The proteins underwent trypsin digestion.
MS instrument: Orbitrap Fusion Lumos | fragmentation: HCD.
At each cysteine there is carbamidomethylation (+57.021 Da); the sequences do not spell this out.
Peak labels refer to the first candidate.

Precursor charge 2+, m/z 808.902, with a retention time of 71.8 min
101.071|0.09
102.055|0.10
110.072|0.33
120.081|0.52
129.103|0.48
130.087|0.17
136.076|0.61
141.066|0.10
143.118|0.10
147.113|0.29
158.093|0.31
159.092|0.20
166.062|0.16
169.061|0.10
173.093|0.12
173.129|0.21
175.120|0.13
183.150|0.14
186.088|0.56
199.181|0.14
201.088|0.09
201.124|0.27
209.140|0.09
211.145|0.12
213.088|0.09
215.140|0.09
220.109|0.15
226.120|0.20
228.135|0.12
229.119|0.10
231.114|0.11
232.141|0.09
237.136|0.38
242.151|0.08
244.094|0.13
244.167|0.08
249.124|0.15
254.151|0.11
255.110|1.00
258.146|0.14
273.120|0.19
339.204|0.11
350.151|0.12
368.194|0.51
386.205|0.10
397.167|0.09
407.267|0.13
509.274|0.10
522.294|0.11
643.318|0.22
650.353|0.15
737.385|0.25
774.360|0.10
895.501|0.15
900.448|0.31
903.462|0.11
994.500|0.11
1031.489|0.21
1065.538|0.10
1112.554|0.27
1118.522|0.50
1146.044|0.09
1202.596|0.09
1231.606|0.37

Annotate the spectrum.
{"147.113": "y1 +K", "407.267": "y3 +FI", "522.294": "y4 +D", "650.353": "y6 +GA", "737.385": "y7 +S", "900.448": "y8 +Y", "1031.489": "y9 +M", "1118.522": "y10 +S", "1231.606": "y11 +L", "186.088": "b2 +NA", "273.120": "b3 +S", "386.205": "b4 +I", "129.103": "y1-H2O", "130.087": "y1-NH3", "169.061": "b2-NH3", "255.110": "b3-H2O", "368.194": "b4-H2O", "158.093": "a2", "173.129": "internal-SI-CO", "201.124": "internal-SI", "244.094": "internal-GAD", "120.081": "imm(F)", "136.076": "imm(Y)"}

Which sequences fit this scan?
NASILSMYSGADFIK (99%)